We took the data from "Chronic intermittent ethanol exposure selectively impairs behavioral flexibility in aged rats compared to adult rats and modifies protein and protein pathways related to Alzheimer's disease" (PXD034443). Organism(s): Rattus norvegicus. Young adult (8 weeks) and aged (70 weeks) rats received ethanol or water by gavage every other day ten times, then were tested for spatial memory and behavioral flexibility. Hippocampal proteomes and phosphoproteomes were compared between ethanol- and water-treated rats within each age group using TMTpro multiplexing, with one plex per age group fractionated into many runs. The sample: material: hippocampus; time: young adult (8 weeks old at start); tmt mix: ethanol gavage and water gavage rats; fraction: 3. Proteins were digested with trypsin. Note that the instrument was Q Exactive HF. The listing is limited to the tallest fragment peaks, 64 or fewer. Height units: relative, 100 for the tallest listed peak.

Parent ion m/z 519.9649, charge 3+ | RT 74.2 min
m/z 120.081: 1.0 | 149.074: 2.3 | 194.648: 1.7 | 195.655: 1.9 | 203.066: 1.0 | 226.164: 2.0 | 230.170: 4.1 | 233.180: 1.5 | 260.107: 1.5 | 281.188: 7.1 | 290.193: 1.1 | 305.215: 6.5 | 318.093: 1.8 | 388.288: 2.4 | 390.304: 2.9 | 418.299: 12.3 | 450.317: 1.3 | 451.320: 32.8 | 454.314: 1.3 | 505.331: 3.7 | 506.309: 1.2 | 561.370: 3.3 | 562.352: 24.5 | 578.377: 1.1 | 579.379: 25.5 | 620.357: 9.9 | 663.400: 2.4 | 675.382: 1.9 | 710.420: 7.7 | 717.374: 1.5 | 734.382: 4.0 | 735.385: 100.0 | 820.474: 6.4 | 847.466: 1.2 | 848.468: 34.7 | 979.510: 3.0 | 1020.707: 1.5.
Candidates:
1. [TMTpro]-ISDDLMQK[TMTpro], confident
Molecular formula: C55[13C]14H118N12[15N]4O21S
Monoisotopic mass: 1556.8729 Da
Mass error: -0.0 ppm
Cleavages seen: 7 of 7
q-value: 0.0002
From protein: 26S proteasome non-ATPase regulatory subunit 3 (Psmd3, A6HIT6)
Location: 183-190
Taxon: Rattus norvegicus
Measured neutral mass: 1556.873 Da
Ions assigned:
ion	m/z
internal SD	203.07
y1²⁺	226.16
internal MQ	260.11
y2²⁺	290.19
whole tag	305.22
internal SDD	318.09
a1	390.30
b1	418.30
y1	451.32
b2	505.33
y2-H2O	561.37
y2-NH3	562.35
y2	579.38
b3	620.36
y3	710.42
b4-H2O	717.37
b4	735.39
a5	820.47
b5	848.47
b6	979.51